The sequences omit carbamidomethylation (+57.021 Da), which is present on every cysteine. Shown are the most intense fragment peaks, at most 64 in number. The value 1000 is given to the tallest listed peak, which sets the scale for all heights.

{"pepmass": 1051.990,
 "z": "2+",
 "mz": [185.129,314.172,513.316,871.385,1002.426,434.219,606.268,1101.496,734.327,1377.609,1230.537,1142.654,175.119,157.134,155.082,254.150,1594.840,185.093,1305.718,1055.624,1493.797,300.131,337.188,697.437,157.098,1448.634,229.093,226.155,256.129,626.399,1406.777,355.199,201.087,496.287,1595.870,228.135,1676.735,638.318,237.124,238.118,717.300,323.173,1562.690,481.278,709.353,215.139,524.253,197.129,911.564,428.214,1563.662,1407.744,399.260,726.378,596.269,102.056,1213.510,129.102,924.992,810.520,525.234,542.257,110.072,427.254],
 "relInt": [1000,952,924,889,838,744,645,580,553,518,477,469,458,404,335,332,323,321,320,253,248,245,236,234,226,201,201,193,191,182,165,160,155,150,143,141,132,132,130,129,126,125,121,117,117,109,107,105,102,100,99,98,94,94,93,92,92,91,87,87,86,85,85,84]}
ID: LAEINNAFEVMHQGDCVR - high, 99%
Mods: only the fixed ones
Explained intensity: 59%
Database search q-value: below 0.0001
Source protein: S-(hydroxymethyl)glutathione dehydrogenase (NCU06652, Q1K6M8)
Protein positions: 357-374
Protein's organism: Neurospora crassa
Neutral mass: 2101.965 Da
Order not shown by the fragments: L1-A2, G14-D15, C16-V17
Peak identities:
175.119	y1
434.219	y3
606.268	y5
734.327	y6
871.385	y7
1002.426	y8
1101.496	y9
1230.537	y10
1377.609	y11
1448.634	y12
1562.690	y13
1676.735	y14
185.129	b2
314.172	b3
427.254	b4
726.378	b7
717.300	y6-NH3
1213.510	y10-NH3
638.318	b6-NH3
709.353	b7-NH3
157.134	a2
399.260	a4
201.087	int. AE
228.135	int. IN
229.093	int. NN
300.131	int. NNA
428.214	int. AEIN
102.056	immonium E
110.072	immonium H

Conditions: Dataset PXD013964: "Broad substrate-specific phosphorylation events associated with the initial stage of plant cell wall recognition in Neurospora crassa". Material from Neurospora crassa was analysed. Conditions of this sample: strain: FGSC 2489; genotype: wild type; medium: Vogel's salts, pre-grown on 2% sucrose; treatment: cellobiose; dose: 0.5%; time: 2 minute. The sample was digested using trypsin. Analysis was carried out on Q Exactive.